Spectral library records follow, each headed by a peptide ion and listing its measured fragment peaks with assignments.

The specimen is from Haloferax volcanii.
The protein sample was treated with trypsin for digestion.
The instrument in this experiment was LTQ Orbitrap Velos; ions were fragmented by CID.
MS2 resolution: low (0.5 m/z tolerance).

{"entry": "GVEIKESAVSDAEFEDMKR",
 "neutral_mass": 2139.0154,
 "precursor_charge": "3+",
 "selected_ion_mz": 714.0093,
 "ms2": [[468.46,22.3],[497.94,19.2],[501.87,19.0],[508.81,14.7],[509.58,22.5],[549.44,23.0,"y4"],[561.70,15.9],[571.76,17.2],[594.62,14.2],[603.41,20.9],[605.58,16.1],[614.51,25.2,"y10^2+"],[617.56,18.5],[640.48,43.7],[643.20,14.1],[656.20,44.0],[657.15,21.4],[657.98,22.2],[662.03,42.2],[669.87,20.9],[670.75,18.3],[674.98,22.1],[676.15,15.4],[678.50,49.1,"y5"],[679.46,29.7],[680.89,30.2],[682.12,39.8],[686.56,19.3],[738.33,27.9],[742.89,28.4,"y13^2+"],[743.97,20.7],[778.42,19.0],[794.97,35.0],[797.50,19.9,"b8-NH3"],[798.87,17.6],[801.59,16.3],[807.44,36.2,"y14^2+"],[808.15,73.9],[814.53,18.1,"b8"],[825.61,100.0,"y6"],[826.58,21.8,"y6 iso1"],[827.55,19.8],[829.53,17.0],[854.37,30.4,"b16^2+"],[855.77,15.4],[862.90,15.0],[871.69,99.6,"y15^2+"],[872.57,22.0],[874.86,20.5],[878.57,17.1],[887.72,15.2],[908.30,15.7],[913.74,14.9,"b9"],[917.46,21.3],[928.38,16.4,"y16^2+"],[931.16,17.0],[937.52,22.2,"y7-NH3"],[946.62,14.3],[954.57,18.2,"y7"],[955.62,29.3],[982.58,18.5],[992.92,53.8,"y17^2+"],[1026.61,28.5],[1227.66,17.9,"y10"]]}
Est. probability: 99%

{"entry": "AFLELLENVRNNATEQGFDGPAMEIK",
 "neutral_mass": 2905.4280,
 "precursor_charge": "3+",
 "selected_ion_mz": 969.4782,
 "ms2": [[572.19,35.6],[742.74,45.1],[745.49,35.3,"y7"],[793.59,31.5,"b14^2+"],[821.00,32.5],[840.60,31.2],[858.02,33.4,"b15^2+"],[860.58,38.9,"y8"],[878.14,36.4],[897.98,34.6],[930.26,38.7],[935.88,30.9],[939.49,84.6,"y17^2+"],[940.67,39.0],[974.87,34.8],[1000.30,47.8],[1002.57,36.5],[1007.58,31.1,"y9"],[1010.60,42.0],[1015.01,31.7],[1025.74,30.3],[1026.92,51.2],[1031.66,31.4],[1036.91,33.9],[1043.42,30.2],[1044.26,44.4],[1046.69,34.4],[1047.77,49.4],[1050.85,46.1],[1052.74,33.8],[1060.20,32.5],[1061.30,33.2],[1062.53,100.0],[1064.65,83.6,"y10"],[1065.77,38.6,"y10 iso1"],[1074.68,50.1],[1080.86,31.1],[1081.92,55.8],[1085.61,36.0],[1101.49,50.8],[1102.36,39.0],[1110.03,42.8,"b20^2+"],[1110.86,87.7,"y20^2+"],[1112.68,43.6],[1131.21,38.0],[1134.64,34.0],[1138.10,39.8],[1138.85,35.5],[1141.64,56.8],[1146.51,68.3],[1158.35,39.2],[1159.24,32.3],[1168.36,30.4],[1174.51,30.3],[1184.53,41.3],[1190.58,31.0],[1201.07,41.4],[1222.93,33.8],[1223.80,44.9,"y22^2+"],[1231.03,35.3],[1259.87,45.1,"b23^2+"],[1279.16,30.1],[1324.56,44.3],[1380.93,38.0,"b25^2+"]]}
Est. probability: 90%